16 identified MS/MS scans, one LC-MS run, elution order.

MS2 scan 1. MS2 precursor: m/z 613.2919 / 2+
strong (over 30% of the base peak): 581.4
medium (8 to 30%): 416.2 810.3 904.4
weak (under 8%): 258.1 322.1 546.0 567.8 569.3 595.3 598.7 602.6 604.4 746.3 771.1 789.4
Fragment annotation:
mz,ion
322.1,y2
416.2,b2
604.4,p-H2O^2+
789.4,b5
810.3,y6
904.4,b6
What it could be:
  (tmt)-ADPFEDM(ox)R (fairly confident, 90%)

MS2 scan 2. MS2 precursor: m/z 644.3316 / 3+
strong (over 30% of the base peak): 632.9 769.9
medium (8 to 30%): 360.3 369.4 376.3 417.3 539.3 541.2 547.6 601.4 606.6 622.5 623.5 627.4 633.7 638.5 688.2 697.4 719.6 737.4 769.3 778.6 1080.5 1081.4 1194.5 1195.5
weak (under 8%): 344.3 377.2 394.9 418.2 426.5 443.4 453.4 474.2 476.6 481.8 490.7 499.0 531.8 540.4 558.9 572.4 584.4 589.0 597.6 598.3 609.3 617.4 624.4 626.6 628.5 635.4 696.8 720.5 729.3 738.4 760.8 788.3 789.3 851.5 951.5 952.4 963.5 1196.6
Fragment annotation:
mz,ion
369.4,y4^2+
376.3,y1
377.2,y1 isotope
490.7,y6^2+
539.3,y2
540.4,y2 isotope
541.2,b7^2+
572.4,y7^2+
617.4,b3
638.5,p-H2O^3+
696.8,b10^2+
737.4,y4
738.4,y4 isotope
769.3,b11-H2O^2+
778.6,b11^2+
788.3,b5
851.5,y5
951.5,b6
952.4,b6 isotope
963.5,y6-NH3
1080.5,b7
1081.4,b7 isotope
1194.5,b8
1195.5,b8 isotope
What it could be:
  (tmt)-MQQNGYENPTYK(tmt) (confident, 99%)

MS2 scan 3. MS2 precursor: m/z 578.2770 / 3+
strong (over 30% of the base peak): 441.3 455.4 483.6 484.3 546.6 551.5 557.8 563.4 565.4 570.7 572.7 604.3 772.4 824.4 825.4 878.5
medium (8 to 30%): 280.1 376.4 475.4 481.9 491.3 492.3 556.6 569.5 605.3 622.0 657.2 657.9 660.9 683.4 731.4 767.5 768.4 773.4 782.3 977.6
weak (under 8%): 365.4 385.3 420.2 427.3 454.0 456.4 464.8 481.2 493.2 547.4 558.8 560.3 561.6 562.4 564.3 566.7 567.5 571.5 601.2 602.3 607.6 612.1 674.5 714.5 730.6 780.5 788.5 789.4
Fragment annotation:
mz,ion
420.2,y3
455.4,b6^2+
481.2,y8^2+
483.6,b7^2+
491.3,y4
565.4,b8^2+
604.3,y5
605.3,y5 isotope
622.0,b9^2+
657.2,b10^2+
767.5,y6
768.4,y6 isotope
772.4,b5
773.4,b5 isotope
824.4,y7
What it could be:
  (tmt)-EAC(nem)GGHGYLAMNR (confident, 99%)

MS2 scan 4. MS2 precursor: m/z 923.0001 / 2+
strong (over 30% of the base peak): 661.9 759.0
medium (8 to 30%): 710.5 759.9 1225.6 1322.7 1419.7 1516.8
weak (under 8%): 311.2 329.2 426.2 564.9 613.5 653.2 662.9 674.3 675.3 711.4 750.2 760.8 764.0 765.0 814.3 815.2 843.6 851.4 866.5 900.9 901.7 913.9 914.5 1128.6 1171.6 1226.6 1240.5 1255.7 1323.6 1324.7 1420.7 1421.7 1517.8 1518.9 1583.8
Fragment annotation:
mz,ion
311.2,b3-H2O
426.2,b4
613.5,y8^2+
661.9,y9^2+
674.3,y5
675.3,y5 isotope
710.5,y10^2+
759.0,y11^2+
814.3,b8
815.2,b8 isotope
866.5,y13^2+
1128.6,y7
1171.6,b9
1225.6,y8
1226.6,y8 isotope
1322.7,y9
1323.6,y9 isotope
1419.7,y10
1420.7,y10 isotope
1516.8,y11
1517.8,y11 isotope
1583.8,b12
What it could be:
  (ac)-ASQPPPPPK(tmt)PWESR (confident, 99%)

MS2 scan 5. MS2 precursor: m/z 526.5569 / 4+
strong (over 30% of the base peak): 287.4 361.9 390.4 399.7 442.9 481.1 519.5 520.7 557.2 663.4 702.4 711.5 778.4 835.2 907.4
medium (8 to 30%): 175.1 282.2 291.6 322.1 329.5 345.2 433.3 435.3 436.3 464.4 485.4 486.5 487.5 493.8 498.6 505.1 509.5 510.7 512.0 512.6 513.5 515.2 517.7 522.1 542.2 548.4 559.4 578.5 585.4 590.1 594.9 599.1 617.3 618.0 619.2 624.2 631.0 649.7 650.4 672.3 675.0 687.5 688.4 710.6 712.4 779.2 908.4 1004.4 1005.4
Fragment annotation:
mz,ion
175.1,y1
322.1,y2
399.7,b6^3+
435.3,y3
442.9,b7^3+
481.1,b8^3+
493.8,b4^2+
510.7,y8^2+
519.5,b9^3+
522.1,p-H2O^4+
548.4,y4
557.2,b10^3+
559.4,y9^2+
599.1,b6^2+
663.4,y5 or b7^2+
778.4,y6 or b9^2+
835.2,b10^2+
907.4,y7
908.4,y7 isotope
What it could be:
  (tmt)-RK(tmt)ENPIEDDLIFR (confident, 99%)

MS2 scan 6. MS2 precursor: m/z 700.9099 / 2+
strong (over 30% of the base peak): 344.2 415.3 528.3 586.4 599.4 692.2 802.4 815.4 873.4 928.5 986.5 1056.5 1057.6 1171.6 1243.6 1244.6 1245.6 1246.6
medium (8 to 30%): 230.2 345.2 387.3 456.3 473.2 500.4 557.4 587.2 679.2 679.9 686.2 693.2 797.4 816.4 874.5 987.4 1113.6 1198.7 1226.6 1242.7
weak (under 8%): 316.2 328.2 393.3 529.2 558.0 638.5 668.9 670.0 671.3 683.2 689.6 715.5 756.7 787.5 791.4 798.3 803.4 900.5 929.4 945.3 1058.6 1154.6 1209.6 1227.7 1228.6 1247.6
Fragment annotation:
mz,ion
316.2,a1
328.2,y3-NH3
344.2,b1
345.2,y3
387.3,a2
415.3,b2
456.3,y4-NH3
473.2,y4
500.4,a3
528.3,b3
586.4,y5
587.2,y5 isotope
599.4,b4
692.2,p-H2O^2+
787.5,a6
797.4,b6-H2O
802.4,y7
803.4,y7 isotope
815.4,b6
816.4,b6 isotope
873.4,y8
874.5,y8 isotope
900.5,a7
928.5,b7
929.4,b7 isotope
986.5,y9
987.4,y9 isotope
1056.5,b8
1057.6,y10
1058.6,y10 isotope
1113.6,b9
1209.6,b10-NH3
1226.6,b10
1227.7,b10 isotope
What it could be:
  (tmt)-NALASEIQGLR (confident, 99%)

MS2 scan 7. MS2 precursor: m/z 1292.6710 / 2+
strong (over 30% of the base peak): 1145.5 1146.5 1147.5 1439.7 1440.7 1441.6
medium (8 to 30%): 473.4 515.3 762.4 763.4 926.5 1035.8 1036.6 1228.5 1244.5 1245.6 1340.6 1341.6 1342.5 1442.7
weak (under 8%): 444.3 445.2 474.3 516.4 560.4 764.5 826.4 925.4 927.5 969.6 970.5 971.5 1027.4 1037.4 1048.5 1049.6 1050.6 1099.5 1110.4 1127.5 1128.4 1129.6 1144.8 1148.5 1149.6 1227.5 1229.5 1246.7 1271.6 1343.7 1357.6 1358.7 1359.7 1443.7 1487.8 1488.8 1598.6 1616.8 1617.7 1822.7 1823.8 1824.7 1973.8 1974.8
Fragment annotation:
mz,ion
444.3,b2
445.2,b2 isotope
473.4,y2
515.3,b3
516.4,b3 isotope
560.4,y3
762.4,y5
969.6,b7
1035.8,y17^2+
1048.5,y8
1127.5,y9-H2O
1128.4,y9-NH3
1145.5,y9
1227.5,b9
1244.5,y10
1340.6,b10
1357.6,y11
1439.7,b11
1822.7,b15
What it could be:
  (tmt)-DVAPPMEEEIVPGNDTTSPK(tmt) (confident, 99%)

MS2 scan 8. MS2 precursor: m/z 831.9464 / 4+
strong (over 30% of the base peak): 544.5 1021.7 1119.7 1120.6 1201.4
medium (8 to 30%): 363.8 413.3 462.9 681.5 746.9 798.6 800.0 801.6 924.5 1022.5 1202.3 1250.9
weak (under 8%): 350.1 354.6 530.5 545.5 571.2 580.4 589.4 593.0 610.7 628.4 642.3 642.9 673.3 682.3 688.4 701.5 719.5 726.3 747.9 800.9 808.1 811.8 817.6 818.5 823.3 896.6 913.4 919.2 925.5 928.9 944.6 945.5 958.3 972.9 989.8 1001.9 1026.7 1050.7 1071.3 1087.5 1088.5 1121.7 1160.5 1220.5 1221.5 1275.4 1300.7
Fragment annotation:
mz,ion
363.8,b5^2+
413.3,b6^2+ or b2-H2O
462.9,b7^2+
544.5,b8^2+
681.5,y15^3+
719.5,b12^2+
726.3,b5
746.9,y17^3+
924.5,b7
925.5,b7 isotope
944.6,y13^2+
1021.7,y15^2+
1026.7,b17^2+
1071.3,y16^2+
1087.5,b8
1088.5,b8 isotope
1119.7,y17^2+
1201.4,y18^2+
1250.9,y19^2+
What it could be:
  (tmt)-SNASHVVYPVPGNLEEEEWVRPVMK(tmt) (confident, 99%)

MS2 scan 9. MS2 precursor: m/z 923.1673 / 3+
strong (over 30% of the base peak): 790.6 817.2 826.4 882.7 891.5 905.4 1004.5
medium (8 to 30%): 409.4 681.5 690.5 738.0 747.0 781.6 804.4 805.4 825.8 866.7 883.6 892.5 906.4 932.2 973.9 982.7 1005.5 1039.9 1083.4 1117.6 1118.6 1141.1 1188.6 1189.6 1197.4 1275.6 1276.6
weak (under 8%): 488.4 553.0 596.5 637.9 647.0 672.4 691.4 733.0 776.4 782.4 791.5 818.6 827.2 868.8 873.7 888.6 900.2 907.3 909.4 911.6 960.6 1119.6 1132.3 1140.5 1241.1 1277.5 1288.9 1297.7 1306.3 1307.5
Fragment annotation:
mz,ion
409.4,b3^2+
672.4,y6-H2O
690.5,b9^2+ or y6
747.0,b10^2+
781.6,b11-H2O^2+
790.6,b11^2+
804.4,y7
805.4,y7 isotope
826.4,b12^2+
882.7,b13^2+
888.6,b4
905.4,y8
906.4,y8 isotope
932.2,b14^2+
982.7,b15^2+
1004.5,y9
1005.5,y9 isotope
1039.9,b16^2+
1083.4,b17^2+
1117.6,y10
1118.6,y10 isotope
1140.5,b18^2+
1188.6,y11
1189.6,y11 isotope
1197.4,b19^2+
1275.6,y12 or b8-NH3
What it could be:
  (tmt)-K(tmt)DDASESTSLSALVTNSDLSLR (confident, 99%)

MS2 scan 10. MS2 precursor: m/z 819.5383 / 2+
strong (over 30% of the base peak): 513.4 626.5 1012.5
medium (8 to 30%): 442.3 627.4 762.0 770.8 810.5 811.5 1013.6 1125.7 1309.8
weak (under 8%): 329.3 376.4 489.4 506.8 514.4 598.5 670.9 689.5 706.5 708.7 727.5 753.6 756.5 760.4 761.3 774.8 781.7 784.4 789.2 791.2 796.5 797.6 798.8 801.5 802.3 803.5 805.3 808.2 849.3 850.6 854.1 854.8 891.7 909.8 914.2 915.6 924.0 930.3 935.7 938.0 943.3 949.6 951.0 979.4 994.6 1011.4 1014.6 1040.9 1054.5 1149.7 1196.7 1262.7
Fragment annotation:
mz,ion
329.3,b1
376.4,y1
442.3,b2
489.4,y2
506.8,y7^2+
513.4,b3
514.4,b3 isotope
598.5,a4
626.5,b4
627.4,b4 isotope
689.5,y4
801.5,y5-NH3
810.5,p-H2O^2+
915.6,y6
949.6,b7
994.6,y7-H2O
1012.5,y7
1013.6,y7 isotope
1125.7,y8
1149.7,b9
1196.7,y9
1262.7,b10
1309.8,y10
What it could be:
  (tmt)-VLALPPESLIK(tmt) (confident, 99%)

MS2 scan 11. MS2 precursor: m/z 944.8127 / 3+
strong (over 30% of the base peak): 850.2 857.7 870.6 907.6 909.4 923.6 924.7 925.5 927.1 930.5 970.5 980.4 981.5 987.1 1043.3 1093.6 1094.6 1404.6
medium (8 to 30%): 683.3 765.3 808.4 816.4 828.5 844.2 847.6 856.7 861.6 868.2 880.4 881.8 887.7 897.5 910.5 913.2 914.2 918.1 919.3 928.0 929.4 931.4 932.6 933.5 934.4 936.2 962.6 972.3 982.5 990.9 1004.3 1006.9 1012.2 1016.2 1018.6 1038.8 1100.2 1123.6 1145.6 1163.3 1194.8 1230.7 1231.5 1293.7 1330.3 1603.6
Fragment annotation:
mz,ion
683.3,b4-NH3
808.4,y7
828.5,b5
870.6,b12^2+
897.5,y15^2+
909.4,y8
910.5,y8 isotope
918.1,b13-H2O^2+
927.1,b13^2+
962.6,b14^2+
980.4,y9
981.5,y9 isotope
1093.6,y10
1094.6,y10 isotope
1230.7,y11
What it could be:
  (tmt)-ELNNQNPWTFEHIATANMFGIR (fairly confident, 90%)

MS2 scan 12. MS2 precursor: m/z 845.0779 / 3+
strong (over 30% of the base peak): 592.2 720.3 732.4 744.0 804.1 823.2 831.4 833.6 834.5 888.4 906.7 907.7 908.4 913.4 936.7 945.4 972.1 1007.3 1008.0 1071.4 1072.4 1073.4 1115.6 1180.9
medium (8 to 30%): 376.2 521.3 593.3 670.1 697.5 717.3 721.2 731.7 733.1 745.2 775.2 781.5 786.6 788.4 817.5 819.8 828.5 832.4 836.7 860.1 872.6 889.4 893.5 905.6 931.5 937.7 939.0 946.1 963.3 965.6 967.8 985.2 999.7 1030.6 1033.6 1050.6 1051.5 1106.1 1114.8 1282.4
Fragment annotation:
mz,ion
521.3,y4
592.2,y5
593.3,y5 isotope
670.1,b9^2+
720.3,y6 or b3
833.6,y7
907.7,y16^2+ or b13^2+
908.4,b5
1007.3,b15^2+
1050.6,b16^2+
1071.4,b6
1114.8,b17^2+
What it could be:
  (tmt)-DC(nem)FSTYPLGFSQLQASQMR (fairly confident, 90%)

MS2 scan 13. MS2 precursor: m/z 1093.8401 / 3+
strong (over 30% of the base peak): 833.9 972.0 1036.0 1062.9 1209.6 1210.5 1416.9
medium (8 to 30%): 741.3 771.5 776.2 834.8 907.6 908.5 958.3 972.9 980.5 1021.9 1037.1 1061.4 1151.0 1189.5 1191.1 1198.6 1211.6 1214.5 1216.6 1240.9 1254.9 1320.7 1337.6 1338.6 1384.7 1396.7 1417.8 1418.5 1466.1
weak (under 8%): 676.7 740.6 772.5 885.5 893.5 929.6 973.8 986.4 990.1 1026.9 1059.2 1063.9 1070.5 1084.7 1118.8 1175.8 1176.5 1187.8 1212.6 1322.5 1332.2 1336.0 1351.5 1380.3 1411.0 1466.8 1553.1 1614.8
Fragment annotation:
mz,ion
771.5,y7
772.5,y7 isotope
776.2,b11^2+
833.9,b12^2+
907.6,b13^2+
929.6,b6
972.0,b14^2+
986.4,b7
1026.9,b15-H2O^2+
1036.0,b15^2+
1084.7,b16^2+
1189.5,b17-H2O^2+
1198.6,b17^2+
1209.6,y10
1210.5,y10 isotope
1214.5,b8
1240.9,y20^2+
1254.9,b18^2+
1320.7,y11-NH3
1337.6,y11
1338.6,y11 isotope
1351.5,b9
1396.7,b21^2+
1411.0,y22^2+
1466.1,y24-H2O^2+
1553.1,b24^2+
What it could be:
  (tmt)-TAGLC(nem)EGC(nem)HEADFEQPC(nem)LPADSLLR (confident, 99%)

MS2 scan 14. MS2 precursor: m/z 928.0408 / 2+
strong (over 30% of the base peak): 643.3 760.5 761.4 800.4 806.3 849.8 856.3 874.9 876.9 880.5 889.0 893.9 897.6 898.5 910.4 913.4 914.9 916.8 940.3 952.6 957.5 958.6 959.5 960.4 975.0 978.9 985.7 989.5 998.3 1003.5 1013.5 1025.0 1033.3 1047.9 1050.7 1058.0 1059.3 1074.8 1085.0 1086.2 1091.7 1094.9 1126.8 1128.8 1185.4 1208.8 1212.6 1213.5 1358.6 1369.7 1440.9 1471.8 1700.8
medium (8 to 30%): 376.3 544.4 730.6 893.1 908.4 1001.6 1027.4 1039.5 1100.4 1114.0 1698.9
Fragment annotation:
mz,ion
376.3,y7-H2O^2+
544.4,b3
643.3,b4
730.6,b5
897.6,y8
958.6,b7
1212.6,y11
What it could be:
  (tmt)-WAGVSLDQSALLPLR (fairly confident, 90%)

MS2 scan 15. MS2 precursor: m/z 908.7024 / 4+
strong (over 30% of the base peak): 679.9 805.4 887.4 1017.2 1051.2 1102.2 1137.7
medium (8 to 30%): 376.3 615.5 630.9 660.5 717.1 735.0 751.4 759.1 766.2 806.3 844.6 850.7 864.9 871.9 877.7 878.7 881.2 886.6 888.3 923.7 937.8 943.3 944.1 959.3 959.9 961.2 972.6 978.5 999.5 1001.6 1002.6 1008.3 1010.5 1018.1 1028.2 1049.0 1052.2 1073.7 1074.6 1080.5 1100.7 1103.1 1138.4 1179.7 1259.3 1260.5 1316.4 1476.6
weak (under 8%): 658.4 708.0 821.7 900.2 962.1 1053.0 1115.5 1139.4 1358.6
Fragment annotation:
mz,ion
376.3,y1
658.4,b3
679.9,b9^2+
708.0,y9^2+
751.4,y4
805.4,b4
806.3,b4 isotope
844.6,y12^2+
923.7,b22^3+
943.3,y23^3+
959.9,y14^2+
961.2,b23^3+
1001.6,y6 or b6
1017.2,y15^2+
1073.7,y16^2+
1100.7,b18-H2O^2+
1102.2,y17^2+
1115.5,b7
1137.7,y18^2+
1259.3,y20^2+
1316.4,y21^2+ or b21^2+
1358.6,b9
What it could be:
  (tmt)-LWEFPVNNEAGLDDDGSEFHEHIFLDK(tmt) (confident, 99%)

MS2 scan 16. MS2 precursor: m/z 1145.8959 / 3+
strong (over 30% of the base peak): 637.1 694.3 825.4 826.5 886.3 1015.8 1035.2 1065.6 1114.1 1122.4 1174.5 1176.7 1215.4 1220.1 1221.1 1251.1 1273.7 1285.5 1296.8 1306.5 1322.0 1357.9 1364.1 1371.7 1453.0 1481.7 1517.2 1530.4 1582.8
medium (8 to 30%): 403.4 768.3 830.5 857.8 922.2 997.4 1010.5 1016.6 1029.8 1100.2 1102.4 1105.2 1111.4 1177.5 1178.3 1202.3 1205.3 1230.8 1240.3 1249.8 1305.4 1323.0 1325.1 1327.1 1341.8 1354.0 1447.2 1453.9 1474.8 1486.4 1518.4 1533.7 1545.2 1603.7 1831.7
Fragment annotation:
mz,ion
694.3,y6
857.8,b14-H2O^2+
886.3,b6
922.2,y8
1015.8,b17^2+
1065.6,b18^2+
1102.4,b8
1306.5,y11
1322.0,b22^2+
1371.7,b23^2+
1453.0,b24^2+
1474.8,b12
1481.7,b25^2+
1517.2,b26^2+
1545.2,y28-H2O^2+
1582.8,b27^2+
1603.7,b13
1831.7,b15
What it could be:
  (tmt)-VAEDLESEGLMAEEVQAVQQQEVYGAMPR (fairly confident, 90%)

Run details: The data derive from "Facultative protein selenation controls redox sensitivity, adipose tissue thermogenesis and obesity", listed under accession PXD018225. Sample: Mus musculus. The study developed a mass spectrometric method to detect selenium incorporated into proteins in place of sulfur, focusing on thermogenic adipose tissue in mice. It examined facultative selenocysteine incorporation at cysteine sites such as UCP1 C253 and the effect of dietary selenium supplementation. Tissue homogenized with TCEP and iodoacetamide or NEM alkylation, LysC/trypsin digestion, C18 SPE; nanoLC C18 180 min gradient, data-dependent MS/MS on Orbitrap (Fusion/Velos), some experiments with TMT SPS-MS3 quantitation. The digesting enzyme was trypsin. Acquisition: CID on LTQ Orbitrap Velos. Fragment m/z values are accurate only to about 0.5.